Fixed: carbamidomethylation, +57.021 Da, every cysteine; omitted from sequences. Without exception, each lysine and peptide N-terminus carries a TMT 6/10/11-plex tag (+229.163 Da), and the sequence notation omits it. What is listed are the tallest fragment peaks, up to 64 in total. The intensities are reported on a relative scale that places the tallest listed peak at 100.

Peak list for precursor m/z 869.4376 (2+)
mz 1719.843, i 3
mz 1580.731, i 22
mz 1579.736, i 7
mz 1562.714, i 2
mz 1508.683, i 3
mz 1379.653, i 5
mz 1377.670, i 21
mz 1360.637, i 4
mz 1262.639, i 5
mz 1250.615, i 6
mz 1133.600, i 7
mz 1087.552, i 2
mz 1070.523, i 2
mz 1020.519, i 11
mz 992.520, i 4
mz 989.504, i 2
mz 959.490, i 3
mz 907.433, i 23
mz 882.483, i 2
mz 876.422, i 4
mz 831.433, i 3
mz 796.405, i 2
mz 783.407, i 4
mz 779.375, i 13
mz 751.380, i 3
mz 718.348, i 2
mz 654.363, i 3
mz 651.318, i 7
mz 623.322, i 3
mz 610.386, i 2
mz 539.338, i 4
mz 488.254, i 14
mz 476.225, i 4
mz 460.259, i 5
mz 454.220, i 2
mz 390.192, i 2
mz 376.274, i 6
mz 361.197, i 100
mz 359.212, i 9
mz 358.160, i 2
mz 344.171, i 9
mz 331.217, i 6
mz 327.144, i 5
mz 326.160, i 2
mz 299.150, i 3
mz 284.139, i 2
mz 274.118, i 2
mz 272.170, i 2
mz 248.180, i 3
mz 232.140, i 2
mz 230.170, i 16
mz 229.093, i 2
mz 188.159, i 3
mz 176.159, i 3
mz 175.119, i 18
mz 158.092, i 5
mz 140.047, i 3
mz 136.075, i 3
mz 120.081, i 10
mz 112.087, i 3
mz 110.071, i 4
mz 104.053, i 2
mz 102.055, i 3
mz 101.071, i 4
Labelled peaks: 175.119 y1, 361.197 y2, 476.225 y3, 718.348 y5, 831.433 y6, 959.490 y7, 1087.552 y8, 1250.615 y9, 1379.653 y10, 359.212 b1, 488.254 b2, 651.318 b3, 779.375 b4, 907.433 b5, 1020.519 b6, 1133.600 b7, 1262.639 b8, 1377.670 b9, 158.092 y1-NH3, 344.171 y2-NH3, 1070.523 y8-NH3, 1360.637 b9-NH3, 331.217 a1, 460.259 a2, 623.322 a3, 751.380 a4, 992.520 a6, 358.160 int(LED), 101.071 Q immonium, 102.055 E immonium, 112.087 R-NH3 immonium, 136.075 Y immonium, 230.170 intact tag
Match: EEYQQILEDWR [0.99]
Elemental formula: C75[13C]4H117N18[15N]O25
Intensity explained: 74%
Protein: Small G protein signaling modulator 1-like protein (NEMVEDRAFT_v1g163111, A7RV83)
Protein's organism: Nematostella vectensis
Observed mass: 1736.861 Da

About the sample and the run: Sample organism: Nematostella vectensis. Experimental condition: material: decellularized mesoglea (extracellular matrix). The peptides result from digestion with trypsin. Instrument of acquisition: Q Exactive.